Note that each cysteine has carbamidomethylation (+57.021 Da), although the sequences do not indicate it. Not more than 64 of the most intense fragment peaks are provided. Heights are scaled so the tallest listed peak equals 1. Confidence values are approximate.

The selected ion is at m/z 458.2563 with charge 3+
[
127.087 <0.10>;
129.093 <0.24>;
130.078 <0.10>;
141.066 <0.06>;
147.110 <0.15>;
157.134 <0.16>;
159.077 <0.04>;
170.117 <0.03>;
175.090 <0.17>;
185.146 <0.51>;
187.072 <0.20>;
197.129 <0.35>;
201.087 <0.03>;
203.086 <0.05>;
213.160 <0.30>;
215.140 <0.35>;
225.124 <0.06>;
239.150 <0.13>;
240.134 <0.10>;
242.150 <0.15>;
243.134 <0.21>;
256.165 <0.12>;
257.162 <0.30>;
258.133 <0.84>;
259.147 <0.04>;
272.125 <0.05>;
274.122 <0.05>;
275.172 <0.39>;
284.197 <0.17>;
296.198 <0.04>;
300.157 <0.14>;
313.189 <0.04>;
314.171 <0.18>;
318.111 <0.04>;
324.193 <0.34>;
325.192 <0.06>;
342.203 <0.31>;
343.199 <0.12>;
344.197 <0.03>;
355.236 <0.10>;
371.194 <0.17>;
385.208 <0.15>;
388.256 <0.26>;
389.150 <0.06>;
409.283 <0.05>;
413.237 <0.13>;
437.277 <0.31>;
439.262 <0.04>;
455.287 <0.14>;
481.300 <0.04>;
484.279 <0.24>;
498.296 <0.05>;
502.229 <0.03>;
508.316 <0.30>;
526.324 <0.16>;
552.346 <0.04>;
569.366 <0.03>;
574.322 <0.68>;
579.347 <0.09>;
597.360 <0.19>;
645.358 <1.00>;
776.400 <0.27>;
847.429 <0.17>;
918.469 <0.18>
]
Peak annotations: y6 = 645.358; y5 = 574.322; y2 = 275.172; a2 = 215.140; b3-H2O = 324.193; b3 = 342.203; b4-H2O = 437.277; y2-H2O = 257.162; int. IV = 213.160; b5-H2O = 508.316; y7 = 776.400; y3 = 388.256; b2 = 243.134; int. AD = 187.072; b6 = 597.360; y9 = 918.469; int. ADAI = 371.194; y8 = 847.429; int. AM-CO = 175.090; int. VLA = 284.197; b5 = 526.324; y1 = 147.110; int. IQ = 242.150; b4 = 455.287; int. DAI = 300.157; int. LAA = 256.165; int. VLAA = 355.236; b6-H2O = 579.347; int. AMAD = 389.150; b2-H2O = 225.124; int. AAM = 274.122; int. AM = 203.086; int. AD-CO = 159.077; int. AIQ = 313.189; int. MAD = 318.111; a6 = 569.366
Best candidate: EIVLAAMADAIQK 99%
Chemical formula: C60H105N15O19S; Calculated monoisotopic mass: 1371.7432 Da; Error: +2.8 ppm; Backbone bonds with an ion: 10 of 12; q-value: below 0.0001; Protein's organism: Brucella abortus; Observed mass: 1371.747 Da

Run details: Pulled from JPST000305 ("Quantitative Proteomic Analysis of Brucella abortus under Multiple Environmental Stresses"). Sample from Brucella abortus. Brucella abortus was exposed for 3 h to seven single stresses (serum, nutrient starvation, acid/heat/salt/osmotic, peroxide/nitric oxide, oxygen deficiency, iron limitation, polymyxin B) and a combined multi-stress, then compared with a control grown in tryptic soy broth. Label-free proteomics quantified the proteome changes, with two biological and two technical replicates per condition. The sample: strain: 104-M; material: cells. Proteolysis: trypsin. What were the spectra measured on? Q Exactive.